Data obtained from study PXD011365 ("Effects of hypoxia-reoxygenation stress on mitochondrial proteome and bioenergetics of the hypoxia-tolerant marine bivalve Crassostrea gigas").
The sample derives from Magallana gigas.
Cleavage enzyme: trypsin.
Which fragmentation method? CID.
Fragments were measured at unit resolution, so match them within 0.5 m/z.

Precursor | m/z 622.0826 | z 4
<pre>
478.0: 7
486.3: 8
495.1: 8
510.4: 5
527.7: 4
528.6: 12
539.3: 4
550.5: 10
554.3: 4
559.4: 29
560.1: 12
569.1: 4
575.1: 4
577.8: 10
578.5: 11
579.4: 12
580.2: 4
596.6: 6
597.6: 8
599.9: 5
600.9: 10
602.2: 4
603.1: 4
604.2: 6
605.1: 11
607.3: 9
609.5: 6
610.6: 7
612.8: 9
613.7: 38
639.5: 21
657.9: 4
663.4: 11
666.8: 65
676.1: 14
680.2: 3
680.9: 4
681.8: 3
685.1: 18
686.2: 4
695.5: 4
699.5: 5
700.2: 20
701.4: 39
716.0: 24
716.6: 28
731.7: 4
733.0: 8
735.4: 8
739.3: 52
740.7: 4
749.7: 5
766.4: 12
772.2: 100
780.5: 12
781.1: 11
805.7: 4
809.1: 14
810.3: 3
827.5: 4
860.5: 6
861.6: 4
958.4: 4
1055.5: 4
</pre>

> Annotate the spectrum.
860.5: y8
559.4: y10++ +EQ
666.8: y12++ +TL
716.0: y13++ +V
639.5: y17+++
663.4: y18+++ +A
701.4: y19+++ +N
699.5: b7
827.5: b8 +K
1055.5: b10 +VE
528.6: b10++
577.8: b11++ +V
685.1: b13++ +TL
676.1: b13-H2O++
780.5: y14++ or b22+++

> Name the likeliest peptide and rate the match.
ATVLNAEKVEVTLEQPNGDKTTK - 99%